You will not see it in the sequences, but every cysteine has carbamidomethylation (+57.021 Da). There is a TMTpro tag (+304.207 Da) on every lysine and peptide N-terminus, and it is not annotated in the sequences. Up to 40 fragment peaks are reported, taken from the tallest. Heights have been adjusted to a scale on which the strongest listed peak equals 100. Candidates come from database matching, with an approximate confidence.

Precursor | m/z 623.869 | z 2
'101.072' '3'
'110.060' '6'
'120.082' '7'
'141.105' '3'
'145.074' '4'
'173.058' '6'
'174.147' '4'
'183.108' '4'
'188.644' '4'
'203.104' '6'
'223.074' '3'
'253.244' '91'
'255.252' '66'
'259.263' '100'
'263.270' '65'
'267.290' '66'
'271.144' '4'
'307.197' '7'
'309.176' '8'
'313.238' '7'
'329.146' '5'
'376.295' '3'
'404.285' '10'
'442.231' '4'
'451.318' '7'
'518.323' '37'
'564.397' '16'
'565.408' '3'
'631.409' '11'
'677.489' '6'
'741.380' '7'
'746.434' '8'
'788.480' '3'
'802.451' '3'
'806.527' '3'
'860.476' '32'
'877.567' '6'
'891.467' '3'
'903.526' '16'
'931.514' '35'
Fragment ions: 404.285 [b1+ +V] | 518.323 [b2+ +N] | 631.409 [b3+ +I] | 746.434 [b4+ +D] | 860.476 [b6+ +GG] | 931.514 [b7+ +A]
Leading candidate: VNIDGGAIAL [0.99]
Molecular formula: C49[13C]7H96N12[15N]2O17
Calculated monoisotopic mass: 1245.7253 Da

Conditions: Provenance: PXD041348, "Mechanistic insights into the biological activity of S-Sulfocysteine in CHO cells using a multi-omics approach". Derived from Cricetulus griseus. Experimental condition: run type: fraction series; strain: CHO-K1 GS; material: cells; extract: tryptic peptides, high pH reversed-phase fraction; fraction: fraction 2. Digestion: trypsin. The data come from timsTOF Pro.